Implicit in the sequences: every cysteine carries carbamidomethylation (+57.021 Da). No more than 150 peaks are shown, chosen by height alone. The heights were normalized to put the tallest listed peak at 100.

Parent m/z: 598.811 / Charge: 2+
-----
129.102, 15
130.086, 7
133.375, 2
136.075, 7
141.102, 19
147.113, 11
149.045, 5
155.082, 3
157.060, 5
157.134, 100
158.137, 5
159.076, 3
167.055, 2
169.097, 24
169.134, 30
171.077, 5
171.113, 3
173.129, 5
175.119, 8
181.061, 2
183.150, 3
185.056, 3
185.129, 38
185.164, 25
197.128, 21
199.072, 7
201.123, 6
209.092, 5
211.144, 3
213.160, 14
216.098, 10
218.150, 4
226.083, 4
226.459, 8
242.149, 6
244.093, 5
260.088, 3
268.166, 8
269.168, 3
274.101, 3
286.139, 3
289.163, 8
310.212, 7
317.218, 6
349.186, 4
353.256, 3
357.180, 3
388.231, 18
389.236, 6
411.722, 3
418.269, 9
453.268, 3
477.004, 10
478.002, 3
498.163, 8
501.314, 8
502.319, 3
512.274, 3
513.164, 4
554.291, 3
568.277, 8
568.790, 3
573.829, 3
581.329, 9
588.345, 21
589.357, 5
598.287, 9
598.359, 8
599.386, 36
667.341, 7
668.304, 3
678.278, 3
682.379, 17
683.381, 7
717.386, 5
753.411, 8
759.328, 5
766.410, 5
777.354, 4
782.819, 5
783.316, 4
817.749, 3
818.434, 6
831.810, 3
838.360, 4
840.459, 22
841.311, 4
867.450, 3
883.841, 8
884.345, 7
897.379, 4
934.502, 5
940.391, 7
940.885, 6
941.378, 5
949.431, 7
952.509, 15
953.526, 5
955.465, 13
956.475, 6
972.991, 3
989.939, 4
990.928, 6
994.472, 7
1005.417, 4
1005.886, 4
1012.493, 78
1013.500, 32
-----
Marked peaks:
| m/z | ion |
|---|---|
| 147.113 | y1+ |
| 218.150 | y2+ |
| 317.218 | y3+ |
| 418.269 | y4+ |
| 581.329 | y5+ |
| 682.379 | y6+ |
| 753.411 | y7+ |
| 840.459 | y8+ |
| 955.465 | y9+ |
| 1012.493 | y10+ |
| 185.129 | b2+ |
| 242.149 | b3+ |
| 357.180 | b4+ |
| 129.102 | y1-H2O+ |
| 130.086 | y1-NH3+ |
| 201.123 | y2-NH3+ |
| 411.722 | y8-H2O++ |
| 994.472 | y10-H2O+ |
| 554.291 | y11-H2O++ |
| 157.134 | a2+ |
| 159.076 | SA internal |
| 171.113 | LG internal |
| 260.088 | GDS internal |
| 274.101 | DSA internal |
| 286.139 | LGD internal |
| 136.075 | immonium Y |
| 158.137 | a2+ isotope |
| 683.381 | y6+ isotope |
| 956.475 | y9+ isotope |
| 1013.500 | y10+ isotope |
Best match: ALGDSATYTVAK 99%
Calculated monoisotopic mass: 1195.6085 Da
Intensity explained: 44%
Observed mass: 1195.607 Da

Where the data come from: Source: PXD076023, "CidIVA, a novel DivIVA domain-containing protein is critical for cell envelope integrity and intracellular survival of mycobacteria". Sample details: organism: Mycobacterium smegmatis; material: cell lysate immunoprecipitate; treatment: anti-FLAG pull-down; time: 12 h growth. Enzyme used for proteolysis: trypsin. Note that the data were acquired on orbitrap with HCD fragmentation.